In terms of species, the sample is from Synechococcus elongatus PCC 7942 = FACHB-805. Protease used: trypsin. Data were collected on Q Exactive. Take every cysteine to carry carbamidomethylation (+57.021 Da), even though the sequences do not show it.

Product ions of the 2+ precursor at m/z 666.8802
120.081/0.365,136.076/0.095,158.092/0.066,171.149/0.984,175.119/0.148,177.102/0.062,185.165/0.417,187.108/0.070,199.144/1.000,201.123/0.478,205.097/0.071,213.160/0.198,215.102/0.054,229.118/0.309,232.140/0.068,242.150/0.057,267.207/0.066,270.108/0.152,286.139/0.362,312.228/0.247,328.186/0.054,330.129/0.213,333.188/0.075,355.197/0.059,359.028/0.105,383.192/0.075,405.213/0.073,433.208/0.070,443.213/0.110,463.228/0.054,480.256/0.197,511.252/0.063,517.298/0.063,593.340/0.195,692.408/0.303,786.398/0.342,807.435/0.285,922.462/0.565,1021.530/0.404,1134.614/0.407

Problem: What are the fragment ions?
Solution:
imm F 120.081
y1-NH3 158.092
a2 171.149
y1 175.119
internal VL-CO 185.165
internal VD-CO 187.108
b2 199.144
internal VL 213.160
internal VD 215.102
y2 232.140
b3 312.228
internal LVD 328.186
internal VDD 330.129
y3 333.188
internal LVDD 443.213
y4-NH3 463.228
y4 480.256
y5 593.340
y6 692.408
y7 807.435
y8 922.462
y9 1021.530
y10 1134.614

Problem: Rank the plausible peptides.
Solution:
1. VVLVDDVIFTGR | 0.99

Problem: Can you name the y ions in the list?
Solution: y1, y2, y3, y4, y5, y6, y7, y8, y9 and y10.

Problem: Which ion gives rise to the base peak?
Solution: The peak at m/z 199.144 comes from b2, that is, the first 2 residues (VV), charge 1+.

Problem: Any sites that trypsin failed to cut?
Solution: None.